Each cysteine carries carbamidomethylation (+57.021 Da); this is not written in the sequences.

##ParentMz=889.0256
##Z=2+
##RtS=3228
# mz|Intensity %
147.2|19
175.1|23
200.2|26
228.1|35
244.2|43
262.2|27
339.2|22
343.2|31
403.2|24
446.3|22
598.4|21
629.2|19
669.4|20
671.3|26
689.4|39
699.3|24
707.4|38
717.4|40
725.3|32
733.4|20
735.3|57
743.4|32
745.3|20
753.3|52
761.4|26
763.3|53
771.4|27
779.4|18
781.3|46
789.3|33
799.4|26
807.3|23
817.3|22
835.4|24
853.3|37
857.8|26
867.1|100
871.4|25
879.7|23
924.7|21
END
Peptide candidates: {"VVLHGSFIAIAAPGSIPK": "90%"}
Modified residues: none | Mass error: +3.9 ppm | Share of listed intensity explained: 18% | Backbone bonds with an ion: 5 of 17 | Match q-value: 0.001 | Source protein: Uncharacterized protein (Tb08.26N11.110, Q582A8) | Protein positions: 151-168 | Order not fixed by the main ion series: V1-L3, H4-A11, P13-I16
Identified fragments: y1 (147.2), y2 (244.2), y3-H2O (339.2), y6 (598.4), y7 (669.4), y15++ (733.4), b8-H2O or y9-H2O (835.4), y9 or b8 (853.3), y10 or b9 (924.7)

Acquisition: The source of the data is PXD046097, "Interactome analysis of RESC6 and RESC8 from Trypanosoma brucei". The sample originates from Trypanosoma brucei. Cleaved with trypsin. Peptides were fragmented with HCD and the spectra were recorded on Orbitrap Fusion Lumos. The fragment scans are low resolution (about ±0.5 m/z).